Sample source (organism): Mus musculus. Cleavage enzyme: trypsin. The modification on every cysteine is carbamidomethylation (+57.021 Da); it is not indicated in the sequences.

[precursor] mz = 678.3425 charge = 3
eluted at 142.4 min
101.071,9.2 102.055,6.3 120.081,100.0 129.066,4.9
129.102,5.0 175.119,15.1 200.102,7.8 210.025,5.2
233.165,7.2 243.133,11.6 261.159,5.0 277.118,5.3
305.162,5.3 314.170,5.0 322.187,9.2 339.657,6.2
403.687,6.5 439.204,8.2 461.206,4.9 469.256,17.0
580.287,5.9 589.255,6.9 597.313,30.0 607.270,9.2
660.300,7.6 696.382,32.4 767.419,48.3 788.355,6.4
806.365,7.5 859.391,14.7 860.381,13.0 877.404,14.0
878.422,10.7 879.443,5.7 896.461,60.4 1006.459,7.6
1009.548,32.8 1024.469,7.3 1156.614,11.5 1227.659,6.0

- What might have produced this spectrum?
  QTTFEAQAFLEAVQFFR
Confidence: near certain
Next best: -

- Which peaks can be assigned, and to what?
  - 101.071: a1
- 102.055: immonium E
- 120.081: immonium F
- 175.119: y1
- 200.102: int(AQ)
- 233.165: int(FL-CO)
- 243.133: int(LE)
- 261.159: int(FL)
- 277.118: int(FE)
- 305.162: y2-NH3
- 314.170: int(LEA)
- 322.187: y2
- 461.206: b4-NH3
- 469.256: y3
- 580.287: y4-NH3
- 589.255: b5-H2O
- 597.313: y4
- 607.270: b5
- 660.300: b6-H2O
- 696.382: y5
- 767.419: y6
- 788.355: b7-H2O
- 806.365: b7
- 859.391: b8-H2O
- 860.381: b8-NH3
- 877.404: b8
- 879.443: y7-NH3
- 896.461: y7
- 1006.459: b9-H2O
- 1009.548: y8
- 1024.469: b9
- 1156.614: y9
- 1227.659: y10

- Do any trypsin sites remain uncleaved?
  None.

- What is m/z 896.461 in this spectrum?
  The identity of the m/z 896.461 peak is y7: the last 7 residues (EAVQFFR), charge 1+.